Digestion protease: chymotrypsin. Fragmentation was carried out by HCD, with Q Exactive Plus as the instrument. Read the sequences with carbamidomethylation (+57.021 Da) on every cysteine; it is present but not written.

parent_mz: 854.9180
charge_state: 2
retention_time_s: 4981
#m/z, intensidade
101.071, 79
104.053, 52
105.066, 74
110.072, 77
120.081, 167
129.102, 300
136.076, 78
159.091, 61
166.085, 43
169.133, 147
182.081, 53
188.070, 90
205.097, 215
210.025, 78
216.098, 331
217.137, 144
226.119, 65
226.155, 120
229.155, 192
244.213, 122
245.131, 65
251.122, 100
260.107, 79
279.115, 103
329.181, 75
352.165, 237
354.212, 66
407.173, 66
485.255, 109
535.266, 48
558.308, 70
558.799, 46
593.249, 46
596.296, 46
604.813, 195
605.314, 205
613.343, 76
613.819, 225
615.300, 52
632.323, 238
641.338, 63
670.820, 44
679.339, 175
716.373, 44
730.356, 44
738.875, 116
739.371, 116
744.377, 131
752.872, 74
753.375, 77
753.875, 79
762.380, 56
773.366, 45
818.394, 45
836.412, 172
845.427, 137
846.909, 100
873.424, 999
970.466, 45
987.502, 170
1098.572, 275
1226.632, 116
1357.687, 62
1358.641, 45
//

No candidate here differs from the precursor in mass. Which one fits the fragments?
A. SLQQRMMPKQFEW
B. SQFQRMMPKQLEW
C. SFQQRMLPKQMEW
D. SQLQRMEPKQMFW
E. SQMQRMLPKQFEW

Select D (SQLQRMEPKQMFW).

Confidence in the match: 99%
Labelled peaks: 205.097 y1; 352.165 y2; 836.412 y6; 216.098 b2; 329.181 b3; 613.343 b5; 744.377 b6; 873.424 b7; 1098.572 b9; 1226.632 b10; 613.819 b10^2; 679.339 b11^2; 752.872 b12^2; 604.813 b10-H2O^2; 670.820 b11-NH3^2; 845.427 a7; 226.155 internal PK; 251.122 internal MF-CO; 260.107 internal QM; 279.115 internal MF; 354.212 internal PKQ; 407.173 internal QMF; 485.255 internal PKQM; 535.266 internal KQMF; 632.323 internal PKQMF; 101.071 Q immonium; 104.053 M immonium; 120.081 F immonium; 159.091 W immonium; 605.314 b10-H2O^2 13C; 753.375 b12^2 13C; 753.875 b12^2 13C2